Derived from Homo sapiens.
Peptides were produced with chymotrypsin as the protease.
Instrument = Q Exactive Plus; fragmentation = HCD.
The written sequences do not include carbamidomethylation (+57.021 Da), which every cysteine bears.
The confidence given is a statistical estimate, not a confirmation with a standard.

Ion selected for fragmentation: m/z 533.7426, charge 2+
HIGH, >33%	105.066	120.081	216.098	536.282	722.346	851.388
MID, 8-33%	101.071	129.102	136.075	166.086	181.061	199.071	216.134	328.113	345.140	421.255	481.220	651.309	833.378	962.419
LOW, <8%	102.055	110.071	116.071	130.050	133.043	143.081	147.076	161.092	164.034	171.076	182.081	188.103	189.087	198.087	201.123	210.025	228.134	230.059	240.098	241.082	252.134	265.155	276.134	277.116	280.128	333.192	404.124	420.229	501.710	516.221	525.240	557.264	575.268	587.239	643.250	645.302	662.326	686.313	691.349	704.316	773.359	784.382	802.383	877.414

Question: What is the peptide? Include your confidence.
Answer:
#1 SQEADDRVF [99%]

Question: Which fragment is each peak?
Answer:
  101.071 Q immonium
  102.055 E immonium
  120.081 F immonium
  166.086 y1
  188.103 a2
  198.087 b2-H2O
  199.071 b2-NH3
  216.098 b2
  265.155 y2
  328.113 b3-NH3
  345.140 b3
  421.255 y3
  481.220 y8-H2O²⁺
  536.282 y4
  651.309 y5
  722.346 y6
  833.378 y7-H2O
  851.388 y7
  962.419 y8-NH3

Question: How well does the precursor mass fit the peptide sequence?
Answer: Error -1.9 ppm vs. calculated m/z 533.7436.

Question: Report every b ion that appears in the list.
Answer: b2 and b3.

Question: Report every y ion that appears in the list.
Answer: y1, y2, y3, y4, y5, y6 and y7.

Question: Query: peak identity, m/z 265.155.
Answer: The ion y2 gives the peak at m/z 265.155; it corresponds to the last 2 residues (VF), charge 1+.